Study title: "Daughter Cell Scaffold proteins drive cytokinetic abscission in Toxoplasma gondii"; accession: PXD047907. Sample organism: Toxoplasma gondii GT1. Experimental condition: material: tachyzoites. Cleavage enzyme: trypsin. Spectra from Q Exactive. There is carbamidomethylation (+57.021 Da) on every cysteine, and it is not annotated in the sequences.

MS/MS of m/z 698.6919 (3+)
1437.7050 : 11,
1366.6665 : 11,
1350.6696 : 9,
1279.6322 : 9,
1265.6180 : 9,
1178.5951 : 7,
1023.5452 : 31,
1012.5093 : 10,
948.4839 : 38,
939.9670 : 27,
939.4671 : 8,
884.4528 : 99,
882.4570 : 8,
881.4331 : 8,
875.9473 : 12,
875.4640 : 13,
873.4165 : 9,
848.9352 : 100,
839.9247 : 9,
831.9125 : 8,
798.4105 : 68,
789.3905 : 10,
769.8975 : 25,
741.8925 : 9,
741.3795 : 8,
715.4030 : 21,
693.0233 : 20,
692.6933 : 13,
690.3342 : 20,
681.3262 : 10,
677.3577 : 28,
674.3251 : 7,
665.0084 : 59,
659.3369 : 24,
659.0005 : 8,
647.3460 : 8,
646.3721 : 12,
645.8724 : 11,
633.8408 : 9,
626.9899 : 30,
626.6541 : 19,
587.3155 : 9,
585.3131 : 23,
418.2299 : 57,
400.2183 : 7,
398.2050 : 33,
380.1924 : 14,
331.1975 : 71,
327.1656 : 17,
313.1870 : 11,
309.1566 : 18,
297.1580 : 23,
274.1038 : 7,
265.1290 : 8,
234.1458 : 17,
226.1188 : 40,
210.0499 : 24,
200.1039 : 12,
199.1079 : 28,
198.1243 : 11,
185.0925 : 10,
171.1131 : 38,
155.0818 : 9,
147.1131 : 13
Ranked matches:
  TPQATGGQSSRPPNPTVSPSK - 99%
Mods: none
Monoisotopic mass: 2093.0501 Da
Intensity explained: 77%
Bond coverage: 17 of 20
Observed mass: 2093.054 Da
Order not shown by the fragments: S10-R11, P15-T16
Ions assigned:
147.1131 y1 +K
234.1458 y2 +S
331.1975 y3 +P
418.2299 y4 +S
715.4030 y7 +PTV
1023.5452 y10 +PPN
633.8408 y12^2 +SR
677.3577 y13^2 +S
741.3795 y14^2 +Q
769.8975 y15^2 +G
798.4105 y16^2 +G
848.9352 y17^2 +T
884.4528 y18^2 +A
948.4839 y19^2 +Q
665.0084 y20^3 +P
199.1079 b2 +TP
327.1656 b3 +Q
398.2050 b4 +A
1265.6180 b13
690.3342 b14^2 +N
789.3905 b16^2 +PT
313.1870 y3-H2O
400.2183 y4-H2O
839.9247 y17-H2O^2
875.9473 y18-NH3^2
939.4671 y19-H2O^2
939.9670 y19-NH3^2
309.1566 b3-H2O
380.1924 b4-H2O
681.3262 b14-H2O^2
171.1131 a2
692.6933 precursor-H2O^3
693.0233 precursor-NH3^3
185.0925 internal-SP
198.1243 internal-PQ-CO
200.1039 internal-QA
226.1188 internal-PQ
297.1580 internal-PQA